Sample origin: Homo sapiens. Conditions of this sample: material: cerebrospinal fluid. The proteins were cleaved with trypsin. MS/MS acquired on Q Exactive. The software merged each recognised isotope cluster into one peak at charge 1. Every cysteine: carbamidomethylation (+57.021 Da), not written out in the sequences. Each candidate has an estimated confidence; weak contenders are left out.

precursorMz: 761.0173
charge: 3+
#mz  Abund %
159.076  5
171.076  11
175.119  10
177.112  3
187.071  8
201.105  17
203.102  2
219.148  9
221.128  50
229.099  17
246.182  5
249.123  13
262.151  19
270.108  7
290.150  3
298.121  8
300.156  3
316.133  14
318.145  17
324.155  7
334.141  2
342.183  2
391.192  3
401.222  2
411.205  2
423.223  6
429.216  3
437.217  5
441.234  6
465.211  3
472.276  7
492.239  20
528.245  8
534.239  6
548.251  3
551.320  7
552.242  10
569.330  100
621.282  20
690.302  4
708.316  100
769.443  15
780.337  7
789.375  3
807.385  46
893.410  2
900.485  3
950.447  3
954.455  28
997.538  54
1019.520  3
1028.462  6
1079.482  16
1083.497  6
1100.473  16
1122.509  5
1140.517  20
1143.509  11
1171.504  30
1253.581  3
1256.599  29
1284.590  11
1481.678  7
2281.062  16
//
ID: TFP(+15.99)GFFSPMLGEFVSETESR
Confidence: moderate, 65%
Close rivals: TFPGFFSPM(+15.99)LGEFVSETESR [very low, 35%]
Protein match: Fibrinogen alpha chain (FGA, P02671)
Protein positions: 528-547
Fragment ions for the leading candidate:
y6+: 708.316
a2+: 221.128
y7+: 807.385
y8+: 954.455
y4+: 492.239
y10+: 1140.517
y5+: 621.282
y2+: 262.151
int(PM): 229.099
int(FP(+15.99)G): 318.145
int(PM-CO): 201.105
int(SPM): 316.133
b2+: 249.123
int(P(+15.99)G): 171.076
int(P(+15.99)GFFS): 552.242
y1+: 175.119
int(GE): 187.071
int(SPM-H2O): 298.121
int(PMLGE): 528.245
y13+: 1481.678
b9+: 1028.462
y9+: 1083.497
int(GE-CO): 159.076
y10-H2O+: 1122.509
y6-H2O+: 690.302
y3+: 391.192
int(LGE): 300.156
b5-H2O+: 548.251
int(SPML): 429.216
int(FP(+15.99)GF): 465.211
y7-H2O+: 789.375
int(GEF): 334.141
int(PML): 342.183